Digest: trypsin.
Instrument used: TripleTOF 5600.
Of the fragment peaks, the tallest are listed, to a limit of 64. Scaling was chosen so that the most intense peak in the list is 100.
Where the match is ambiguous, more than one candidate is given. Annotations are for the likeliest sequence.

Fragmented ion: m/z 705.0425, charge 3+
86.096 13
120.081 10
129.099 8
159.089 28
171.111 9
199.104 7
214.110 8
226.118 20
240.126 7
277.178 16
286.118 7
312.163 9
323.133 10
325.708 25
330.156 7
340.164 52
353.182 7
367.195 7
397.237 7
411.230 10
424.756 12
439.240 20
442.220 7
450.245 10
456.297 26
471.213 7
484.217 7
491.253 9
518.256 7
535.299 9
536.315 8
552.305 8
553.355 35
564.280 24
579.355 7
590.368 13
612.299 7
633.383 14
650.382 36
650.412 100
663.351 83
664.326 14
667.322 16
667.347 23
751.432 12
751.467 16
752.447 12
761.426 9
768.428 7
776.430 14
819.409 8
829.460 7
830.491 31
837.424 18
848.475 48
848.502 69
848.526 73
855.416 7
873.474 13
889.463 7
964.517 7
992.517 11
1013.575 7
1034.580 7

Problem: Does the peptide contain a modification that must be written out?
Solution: Yes, list cyclisation to pyroglutamate on the N-terminus.

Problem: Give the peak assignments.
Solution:
mz,ion
650.412,y6
663.351,b6
848.502,y8
340.164,internal PQN
553.355,y5
830.491,y8-H2O
159.089,imm. W
456.297,y4
325.708,y6(2+)
564.280,b5
667.347,internal PQNVLD
277.178,y5(2+)
776.430,b7
633.383,y6-NH3
86.096,imm. L/I
751.432,y7
424.756,y8(2+)
992.517,b9
450.245,b4
536.315,y5-NH3
552.305,y10-H2O(2+)
964.517,a9
1034.580,y9

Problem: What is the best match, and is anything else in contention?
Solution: (pyro)-QLPQNVLDTSWPTPPPALR
Probability correct: 99%

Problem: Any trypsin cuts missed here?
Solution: No missed sites.

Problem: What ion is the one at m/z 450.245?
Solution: Identity of m/z 450.245: b4 - the first 4 residues (QLPQ), charge 1+.

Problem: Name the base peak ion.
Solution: The ion y6 accounts for m/z 650.412: the last 6 residues (PPPALR), charge 1+.